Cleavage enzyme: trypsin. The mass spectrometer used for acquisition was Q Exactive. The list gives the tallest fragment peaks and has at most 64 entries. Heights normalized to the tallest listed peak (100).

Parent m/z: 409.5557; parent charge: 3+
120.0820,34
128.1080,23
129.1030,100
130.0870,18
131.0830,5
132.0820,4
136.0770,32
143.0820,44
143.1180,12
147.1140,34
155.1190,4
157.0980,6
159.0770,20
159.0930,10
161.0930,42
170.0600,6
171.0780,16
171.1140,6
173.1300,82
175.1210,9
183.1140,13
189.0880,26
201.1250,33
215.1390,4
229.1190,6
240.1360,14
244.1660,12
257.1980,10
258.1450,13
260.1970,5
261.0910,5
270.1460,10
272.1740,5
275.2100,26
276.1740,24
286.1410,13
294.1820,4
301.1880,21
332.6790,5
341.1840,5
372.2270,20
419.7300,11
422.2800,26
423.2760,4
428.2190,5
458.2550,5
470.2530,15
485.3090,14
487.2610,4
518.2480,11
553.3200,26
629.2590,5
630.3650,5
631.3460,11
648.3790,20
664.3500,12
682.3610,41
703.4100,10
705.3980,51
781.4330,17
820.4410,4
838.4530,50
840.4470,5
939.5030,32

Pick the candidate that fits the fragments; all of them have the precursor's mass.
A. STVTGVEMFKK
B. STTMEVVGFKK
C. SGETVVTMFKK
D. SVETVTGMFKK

A

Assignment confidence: 99%
Fragment assignments: 120.0820 [imm. F] | 129.1030 [y1-18] | 130.0870 [y1-17] | 147.1140 [y1] | 161.0930 [a2] | 171.0780 [b2-18] | 189.0880 [b2] | 240.1360 [int VTG-18] | 257.1980 [y2-18] | 258.1450 [int VTG] | 270.1460 [b3-18] | 275.2100 [y2] | 286.1410 [int GVE] | 332.6790 [y5-18^2] | 419.7300 [y7^2] | 422.2800 [y3] | 428.2190 [b5-18] | 470.2530 [y8^2] | 553.3200 [y4] | 664.3500 [y5-18] | 682.3610 [y5] | 781.4330 [y6] | 820.4410 [y7-18] | 838.4530 [y7] | 939.5030 [y8]